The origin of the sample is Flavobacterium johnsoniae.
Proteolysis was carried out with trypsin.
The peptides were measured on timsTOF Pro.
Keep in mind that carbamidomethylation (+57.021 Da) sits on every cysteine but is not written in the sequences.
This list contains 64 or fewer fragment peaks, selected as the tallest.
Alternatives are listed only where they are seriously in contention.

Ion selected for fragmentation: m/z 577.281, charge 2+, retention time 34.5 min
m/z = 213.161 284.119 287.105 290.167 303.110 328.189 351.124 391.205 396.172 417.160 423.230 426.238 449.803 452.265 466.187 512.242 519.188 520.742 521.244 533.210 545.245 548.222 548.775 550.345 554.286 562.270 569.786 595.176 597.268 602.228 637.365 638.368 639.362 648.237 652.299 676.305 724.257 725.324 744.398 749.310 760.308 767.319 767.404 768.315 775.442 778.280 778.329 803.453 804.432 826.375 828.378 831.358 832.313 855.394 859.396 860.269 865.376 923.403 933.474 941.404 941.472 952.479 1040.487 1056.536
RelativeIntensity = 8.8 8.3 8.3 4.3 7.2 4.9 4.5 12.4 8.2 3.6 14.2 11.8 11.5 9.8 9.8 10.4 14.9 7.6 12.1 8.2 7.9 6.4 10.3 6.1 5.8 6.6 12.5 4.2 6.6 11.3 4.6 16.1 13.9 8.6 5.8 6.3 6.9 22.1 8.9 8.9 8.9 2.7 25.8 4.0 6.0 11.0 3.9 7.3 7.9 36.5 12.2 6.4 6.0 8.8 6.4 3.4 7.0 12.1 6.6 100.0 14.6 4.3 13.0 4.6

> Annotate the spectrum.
{"423.230": "y_3", "725.324": "y_6", "826.375": "y_7", "941.404": "y_8", "1040.487": "y_9", "520.742": "y_9²⁺", "213.161": "b_2", "328.189": "b_3", "923.403": "y_8-H2O"}

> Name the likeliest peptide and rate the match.
LVDTCAAEFK
Certainty: almost certain, 99%
Other possibilities: nothing close

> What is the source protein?
Carbamoyl-phosphate synthase large subunit (SAMN05444388_10380, A0A1M7DXS4), residues 527 to 536; it is shared, with other genes numbering 1.

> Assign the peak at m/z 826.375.
m/z 826.375 is y_7: the last 7 residues (TCAAEFK), charge 1+.